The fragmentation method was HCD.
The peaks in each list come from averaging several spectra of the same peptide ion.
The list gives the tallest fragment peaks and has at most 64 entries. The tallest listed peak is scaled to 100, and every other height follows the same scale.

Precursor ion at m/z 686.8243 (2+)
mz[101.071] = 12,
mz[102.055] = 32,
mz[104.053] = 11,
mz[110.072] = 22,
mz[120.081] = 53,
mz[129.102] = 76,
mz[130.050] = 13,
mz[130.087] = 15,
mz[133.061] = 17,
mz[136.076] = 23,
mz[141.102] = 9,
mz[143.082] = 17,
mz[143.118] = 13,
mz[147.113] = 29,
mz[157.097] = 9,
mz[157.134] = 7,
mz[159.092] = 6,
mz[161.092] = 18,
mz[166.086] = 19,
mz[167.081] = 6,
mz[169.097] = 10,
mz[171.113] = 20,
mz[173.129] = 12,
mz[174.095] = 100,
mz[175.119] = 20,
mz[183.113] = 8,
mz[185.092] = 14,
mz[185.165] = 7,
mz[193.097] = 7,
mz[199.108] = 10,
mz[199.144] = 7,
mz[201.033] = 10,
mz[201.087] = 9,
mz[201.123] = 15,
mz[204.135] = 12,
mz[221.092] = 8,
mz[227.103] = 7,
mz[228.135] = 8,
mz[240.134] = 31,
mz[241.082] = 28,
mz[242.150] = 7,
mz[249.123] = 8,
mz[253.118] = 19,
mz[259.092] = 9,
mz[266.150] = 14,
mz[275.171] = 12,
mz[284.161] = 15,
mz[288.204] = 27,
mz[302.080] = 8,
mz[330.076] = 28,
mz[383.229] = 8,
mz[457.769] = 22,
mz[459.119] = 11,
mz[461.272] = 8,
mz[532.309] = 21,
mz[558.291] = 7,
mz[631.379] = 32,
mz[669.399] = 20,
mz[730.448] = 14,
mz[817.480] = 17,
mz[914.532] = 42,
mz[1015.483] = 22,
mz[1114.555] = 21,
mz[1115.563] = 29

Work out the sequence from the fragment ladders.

The precursor at m/z 686.8243 with charge 2+ has a neutral mass of 1371.634 Da.

We read the y series from the C-terminus, starting from water plus a proton (19.018):
y1 147.113: +128.095 = K
y(n) 461.272: +314.159 = a gap that may be K + W (this step gives no order)
y(n) 532.309: +71.037 = A
y(n) 631.379: +99.070 = V
y(n) 730.448: +99.069 = V
y(n) 817.480: +87.032 = S
y(n) 914.532: +97.052 = P
From the final y ion to the full peptide (MH+): 458.11 = an unassigned stretch

b series, reading in from the N-terminus, initial value a proton (1.007):
b(n) 201.033: +200.026 = an unassigned stretch
b(n) 330.076: +129.043 = E
b(n) 459.119: +129.043 = E

Sequence with mass gaps: {200.026}EEPSVVA{314.159}K.

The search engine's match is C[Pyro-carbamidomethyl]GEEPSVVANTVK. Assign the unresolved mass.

200.026 = C[Pyro-carbamidomethyl]G (calculated 200.026)
314.159 = NTV (calculated 314.159)
Total: 1371.634 Da calculated, 1371.634 Da from the precursor.

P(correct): 0.99
Peak annotations: 102.055 Imm-E, 129.102 y1-H2O, 130.087 y1-NH3, 147.113 y1, 201.033 b2, 266.150 PSV-H2O internal, 284.161 PSV internal, 302.080 a3, 330.076 b3, 383.229 PSVV internal, 457.769 y9²⁺, 459.119 b4, 461.272 y4, 532.309 y5, 631.379 y6, 730.448 y7, 817.480 y8, 914.532 y9